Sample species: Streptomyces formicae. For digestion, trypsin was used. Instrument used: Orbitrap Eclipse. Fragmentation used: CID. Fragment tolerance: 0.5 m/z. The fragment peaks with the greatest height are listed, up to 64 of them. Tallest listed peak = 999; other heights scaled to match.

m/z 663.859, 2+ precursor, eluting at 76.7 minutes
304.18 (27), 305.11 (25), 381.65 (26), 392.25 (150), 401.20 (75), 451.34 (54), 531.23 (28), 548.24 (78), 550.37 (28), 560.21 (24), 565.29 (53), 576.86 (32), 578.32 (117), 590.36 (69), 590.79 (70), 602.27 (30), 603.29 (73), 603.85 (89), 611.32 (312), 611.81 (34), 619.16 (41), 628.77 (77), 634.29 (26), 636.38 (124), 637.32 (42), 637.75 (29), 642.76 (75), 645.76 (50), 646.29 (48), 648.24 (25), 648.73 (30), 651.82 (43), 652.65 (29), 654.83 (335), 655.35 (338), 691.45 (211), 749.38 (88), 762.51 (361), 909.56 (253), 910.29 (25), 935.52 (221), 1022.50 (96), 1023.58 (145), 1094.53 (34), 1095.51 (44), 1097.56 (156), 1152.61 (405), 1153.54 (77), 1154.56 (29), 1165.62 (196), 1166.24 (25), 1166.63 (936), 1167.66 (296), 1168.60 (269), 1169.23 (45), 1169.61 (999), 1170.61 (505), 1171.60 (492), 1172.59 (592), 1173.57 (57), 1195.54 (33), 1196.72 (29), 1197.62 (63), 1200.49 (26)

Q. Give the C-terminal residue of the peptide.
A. That is arginine (R).

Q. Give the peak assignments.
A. [(304.18, "y2 +ER"), (565.29, "y4 +FN"), (636.38, "y5 +A"), (749.38, "y6 +L"), (935.52, "y7 +W"), (392.25, "b1 +(tmtpro)-S"), (578.32, "b2 +W"), (691.45, "b3 +L"), (762.51, "b4 +A"), (909.56, "b5 +F"), (1023.58, "b6 +N"), (1152.61, "b7 +E"), (401.20, "y3-17"), (548.24, "y4-17"), (550.37, "a2"), (655.35, "precursor-18^2+"), (637.32, "y5 M+1"), (1153.54, "b7 M+1")]

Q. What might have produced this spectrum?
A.
1. (tmtpro)-SWLAFNER 99%

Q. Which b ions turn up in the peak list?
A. b1, b2, b3, b4, b5, b6 and b7.

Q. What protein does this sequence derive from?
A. Polyphosphate kinase (ppk, A0A291QBH5), residues 105 to 112.

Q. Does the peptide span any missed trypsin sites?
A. There are none.